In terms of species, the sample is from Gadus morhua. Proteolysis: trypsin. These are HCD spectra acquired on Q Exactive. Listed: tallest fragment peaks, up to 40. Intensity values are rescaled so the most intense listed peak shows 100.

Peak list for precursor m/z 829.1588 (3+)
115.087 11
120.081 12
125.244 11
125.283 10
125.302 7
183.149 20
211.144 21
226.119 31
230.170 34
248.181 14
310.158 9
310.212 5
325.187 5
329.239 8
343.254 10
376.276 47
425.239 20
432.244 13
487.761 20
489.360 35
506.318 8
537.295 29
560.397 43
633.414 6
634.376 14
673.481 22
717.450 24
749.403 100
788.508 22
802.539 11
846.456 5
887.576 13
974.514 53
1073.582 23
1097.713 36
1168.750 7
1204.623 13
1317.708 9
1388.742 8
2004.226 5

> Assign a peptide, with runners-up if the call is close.
[TMT6plex]-IYQDPQVMLAPLVDIALK[TMT6plex]
Match probability: 99%

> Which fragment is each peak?
int PL-CO 183.149; int PL 211.144; int PQ 226.119; whole tag 230.170; int PLV 310.212; int PQV 325.187; b(1) 343.254; y(1) 376.276; int PLVD 425.239; y(2) 489.360; b(2) 506.318; y(3) 560.397; b(3) 634.376; y(4) 673.481; b(4) 749.403; y(5) 788.508; b(5) 846.456; y(6) 887.576; b(6) 974.514; b(7) 1073.582; y(8) 1097.713; y(9) 1168.750; b(8) 1204.623; b(9) 1317.708; b(10) 1388.742